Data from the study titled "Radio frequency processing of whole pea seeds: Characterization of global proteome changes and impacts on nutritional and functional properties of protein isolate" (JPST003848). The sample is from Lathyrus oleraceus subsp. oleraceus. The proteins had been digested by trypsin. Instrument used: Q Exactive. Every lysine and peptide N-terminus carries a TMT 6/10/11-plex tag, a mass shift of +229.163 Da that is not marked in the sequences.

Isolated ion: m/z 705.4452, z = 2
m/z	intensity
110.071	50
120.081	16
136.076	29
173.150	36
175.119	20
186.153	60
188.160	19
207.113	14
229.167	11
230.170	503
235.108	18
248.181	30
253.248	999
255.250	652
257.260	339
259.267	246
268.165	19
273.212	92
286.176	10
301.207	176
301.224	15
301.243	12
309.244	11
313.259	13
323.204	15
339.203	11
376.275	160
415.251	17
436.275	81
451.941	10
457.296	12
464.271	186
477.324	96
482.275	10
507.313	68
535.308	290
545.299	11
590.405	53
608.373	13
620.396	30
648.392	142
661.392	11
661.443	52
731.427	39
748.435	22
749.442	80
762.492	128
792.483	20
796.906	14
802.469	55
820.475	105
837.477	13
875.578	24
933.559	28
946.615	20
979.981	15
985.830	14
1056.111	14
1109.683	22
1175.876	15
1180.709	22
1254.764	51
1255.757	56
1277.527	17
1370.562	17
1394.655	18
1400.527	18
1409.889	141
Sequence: AYAITALTK
Reliability: firm
Alternatives: none found
PTMs: only the fixed ones
Monoisotopic mass: 1408.8695 Da
Mass error: +4.5 ppm
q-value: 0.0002
From protein: AP-4 complex subunit epsilon (KIW84_043249, A0A9D5ANV1)
Species: Pisum sativum
Stretches of unproven order: none
Peak annotations: 136.08 = imm(Y), 230.17 = cleaved tag, 268.17 = internal AIT-H2O, 273.21 = a1, 286.18 = internal AIT, 301.21 = b1, 376.28 = y1, 436.28 = a2, 464.27 = b2, 477.32 = y2, 507.31 = a3, 535.31 = b3, 590.41 = y3, 620.40 = a4, 648.39 = b4, 661.44 = y4, 731.43 = b5-H2O, 749.44 = b5, 762.49 = y5, 792.48 = a6, 802.47 = b6-H2O, 820.48 = b6, 875.58 = y6, 933.56 = b7, 946.62 = y7, 1109.68 = y8